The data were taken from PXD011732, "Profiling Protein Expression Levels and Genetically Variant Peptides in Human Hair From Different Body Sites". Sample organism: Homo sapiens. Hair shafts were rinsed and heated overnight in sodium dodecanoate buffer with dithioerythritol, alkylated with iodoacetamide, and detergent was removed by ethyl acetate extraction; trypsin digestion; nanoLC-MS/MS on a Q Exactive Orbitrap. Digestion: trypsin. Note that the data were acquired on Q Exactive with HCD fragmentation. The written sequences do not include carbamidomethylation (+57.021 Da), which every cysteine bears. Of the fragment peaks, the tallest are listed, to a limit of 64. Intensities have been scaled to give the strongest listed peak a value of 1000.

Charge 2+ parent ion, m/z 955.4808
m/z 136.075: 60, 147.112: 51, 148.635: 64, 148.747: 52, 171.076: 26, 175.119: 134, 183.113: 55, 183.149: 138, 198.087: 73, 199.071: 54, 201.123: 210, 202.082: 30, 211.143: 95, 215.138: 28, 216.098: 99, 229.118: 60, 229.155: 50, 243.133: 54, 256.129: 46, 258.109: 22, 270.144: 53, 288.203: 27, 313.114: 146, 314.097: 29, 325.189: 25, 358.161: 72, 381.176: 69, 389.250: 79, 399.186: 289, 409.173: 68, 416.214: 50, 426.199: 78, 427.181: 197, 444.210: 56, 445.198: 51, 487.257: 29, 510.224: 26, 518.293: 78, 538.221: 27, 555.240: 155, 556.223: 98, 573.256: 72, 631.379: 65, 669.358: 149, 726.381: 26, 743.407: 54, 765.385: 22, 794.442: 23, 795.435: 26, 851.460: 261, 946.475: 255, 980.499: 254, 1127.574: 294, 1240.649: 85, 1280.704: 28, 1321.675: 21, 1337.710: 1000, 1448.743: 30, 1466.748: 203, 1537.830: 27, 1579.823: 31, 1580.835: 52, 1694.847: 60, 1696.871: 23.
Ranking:
1) ESNLEPLFEGYIETLR (very high, 99%)
Mods: none
Theoretical neutral mass: 1908.9469 Da
Precursor error: +0.1 ppm
Bonds covered: 13 of 15
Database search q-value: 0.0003
Specificity: one end was not made by the enzyme
Order taken from the database: E1-N3
Fragment annotation:
m/z 136.075: 60 [immonium Y], 147.112: 51 [?], 148.635: 64 [?], 148.747: 52 [?], 171.076: 26 [?], 175.119: 134 [y1], 183.113: 55 [?], 183.149: 138 [internal PL-CO], 198.087: 73 [?], 199.071: 54 [b2-H2O], 201.123: 210 [?], 202.082: 30 [internal SN], 211.143: 95 [internal PL], 215.138: 28 [internal TL], 216.098: 99 [?], 229.118: 60 [?], 229.155: 50 [?], 243.133: 54 [internal LE], 256.129: 46 [?], 258.109: 22 [?], 270.144: 53 [?], 288.203: 27 [y2], 313.114: 146 [b3-H2O], 314.097: 29 [b3-NH3], 325.189: 25 [?], 358.161: 72 [?], 381.176: 69 [?], 389.250: 79 [y3], 399.186: 289 [?], 409.173: 68 [?], 416.214: 50 [a4], 426.199: 78 [b4-H2O], 427.181: 197 [b4-NH3], 444.210: 56 [b4], 445.198: 51 [?], 487.257: 29 [internal EPLF], 510.224: 26 [?], 518.293: 78 [y4], 538.221: 27 [?], 555.240: 155 [b5-H2O], 556.223: 98 [b5-NH3], 573.256: 72 [b5], 631.379: 65 [y5], 669.358: 149 [y11²⁺], 726.381: 26 [?], 743.407: 54 [?], 765.385: 22 [b7-H2O], 794.442: 23 [y6], 795.435: 26 [?], 851.460: 261 [y7], 946.475: 255 [prec-H2O²⁺], 980.499: 254 [y8], 1127.574: 294 [y9], 1240.649: 85 [y10], 1280.704: 28 [?], 1321.675: 21 [?], 1337.710: 1000 [y11], 1448.743: 30 [y12-H2O], 1466.748: 203 [y12], 1537.830: 27 [?], 1579.823: 31 [y13], 1580.835: 52 [y13 isotope], 1694.847: 60 [?], 1696.871: 23 [?].